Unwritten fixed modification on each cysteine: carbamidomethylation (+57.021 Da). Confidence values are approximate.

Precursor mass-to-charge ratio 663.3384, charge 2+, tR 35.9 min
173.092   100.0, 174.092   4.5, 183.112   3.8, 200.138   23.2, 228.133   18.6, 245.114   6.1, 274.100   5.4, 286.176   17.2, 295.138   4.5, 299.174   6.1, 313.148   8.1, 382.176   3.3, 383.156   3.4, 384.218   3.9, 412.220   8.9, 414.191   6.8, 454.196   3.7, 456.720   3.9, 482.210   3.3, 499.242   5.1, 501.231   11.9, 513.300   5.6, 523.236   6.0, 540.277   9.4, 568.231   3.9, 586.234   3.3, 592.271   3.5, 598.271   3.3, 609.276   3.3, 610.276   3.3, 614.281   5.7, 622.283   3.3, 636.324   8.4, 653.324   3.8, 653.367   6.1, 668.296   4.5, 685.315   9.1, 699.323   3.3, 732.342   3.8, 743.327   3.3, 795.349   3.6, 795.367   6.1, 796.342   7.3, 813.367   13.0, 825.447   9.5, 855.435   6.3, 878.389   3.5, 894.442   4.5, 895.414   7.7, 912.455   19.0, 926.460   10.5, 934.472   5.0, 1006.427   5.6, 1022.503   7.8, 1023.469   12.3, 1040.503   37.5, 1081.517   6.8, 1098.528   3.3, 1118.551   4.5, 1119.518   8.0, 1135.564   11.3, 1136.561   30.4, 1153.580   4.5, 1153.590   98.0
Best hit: TAIQGHEEEAIK (prob. 55%)
Annotation:
| m/z | ion |
|---|---|
| 912.455 | y8+ |
| 456.720 | y8++ |
| 1040.503 | y9+ |
| 1153.590 | y10+ |
| 173.092 | b2+ |
| 286.176 | b3+ |
| 894.442 | y8-H2O+ |
| 895.414 | y8-NH3+ |
| 1022.503 | y9-H2O+ |
| 1023.469 | y9-NH3+ |
| 1135.564 | y10-H2O+ |
| 1136.561 | y10-NH3+ |
| 299.174 | internal IQG |

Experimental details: Protein digestion was performed with trypsin. Acquired on TripleTOF 5600.